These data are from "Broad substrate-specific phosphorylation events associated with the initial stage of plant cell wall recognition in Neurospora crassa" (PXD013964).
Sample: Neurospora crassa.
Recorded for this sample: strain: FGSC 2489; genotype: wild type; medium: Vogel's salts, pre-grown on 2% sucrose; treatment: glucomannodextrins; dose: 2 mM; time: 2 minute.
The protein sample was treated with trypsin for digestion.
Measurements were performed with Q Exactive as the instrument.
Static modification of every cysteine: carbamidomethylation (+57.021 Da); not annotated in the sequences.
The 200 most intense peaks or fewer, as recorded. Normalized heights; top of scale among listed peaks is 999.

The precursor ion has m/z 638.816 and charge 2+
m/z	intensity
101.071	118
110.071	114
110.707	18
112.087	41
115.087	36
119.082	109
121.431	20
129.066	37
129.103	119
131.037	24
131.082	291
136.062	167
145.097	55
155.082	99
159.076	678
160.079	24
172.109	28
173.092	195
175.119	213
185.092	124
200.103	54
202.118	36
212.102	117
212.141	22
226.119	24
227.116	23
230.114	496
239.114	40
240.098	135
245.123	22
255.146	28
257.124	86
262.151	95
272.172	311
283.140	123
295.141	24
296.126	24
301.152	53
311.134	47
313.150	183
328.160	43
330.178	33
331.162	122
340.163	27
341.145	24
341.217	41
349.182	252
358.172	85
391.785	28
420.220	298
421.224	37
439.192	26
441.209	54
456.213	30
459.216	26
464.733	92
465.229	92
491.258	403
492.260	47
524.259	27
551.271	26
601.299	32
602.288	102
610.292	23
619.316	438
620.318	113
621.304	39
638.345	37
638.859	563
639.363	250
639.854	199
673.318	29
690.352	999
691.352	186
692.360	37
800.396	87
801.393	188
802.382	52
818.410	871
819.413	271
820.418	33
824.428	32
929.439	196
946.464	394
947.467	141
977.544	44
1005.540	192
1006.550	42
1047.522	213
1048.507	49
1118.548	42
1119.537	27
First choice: SAATQQAQAASSR, secure, 99%
Modified residues: none
Elemental formula: C49H85N19O21
Explained intensity: 73%
Cleavages seen: 11 of 12
From protein: Rho GTPase activator (NCU00553, Q7SF96)
Marked peaks:
101.071 → Imm-Q
112.087 → Imm-R-NH3
131.082 → a2
145.097 → internal-AT-CO
155.082 → internal-AT-H2O
159.076 → b2
160.079 → b2 13C
172.109 → internal-QA-CO
173.092 → internal-AT
175.119 → y1
200.103 → internal-QA
202.118 → a3
212.102 → b3-H2O
230.114 → b3
245.123 → y2-NH3
257.124 → internal-QQ
262.151 → y2
301.152 → y6-H2O++
313.150 → b4-H2O
328.160 → internal-QQA
331.162 → b4
340.163 → internal-TQQ-H2O
349.182 → y3
358.172 → internal-TQQ
420.220 → y4
421.224 → y4 13C
441.209 → b5-H2O
459.216 → b5
464.733 → y9-H2O++
465.229 → y9-NH3++
491.258 → y5
492.260 → y5 13C
524.259 → y10++
551.271 → y11-NH3++
601.299 → y6-H2O
602.288 → y6-NH3
619.316 → y6
620.318 → y6 13C
673.318 → y7-NH3
690.352 → y7
691.352 → y7 13C
692.360 → y7 13C2
800.396 → y8-H2O
801.393 → y8-NH3
818.410 → y8
819.413 → y8 13C
820.418 → y8 13C2
929.439 → y9-NH3
946.464 → y9
947.467 → y9 13C
1047.522 → y10
1118.548 → y11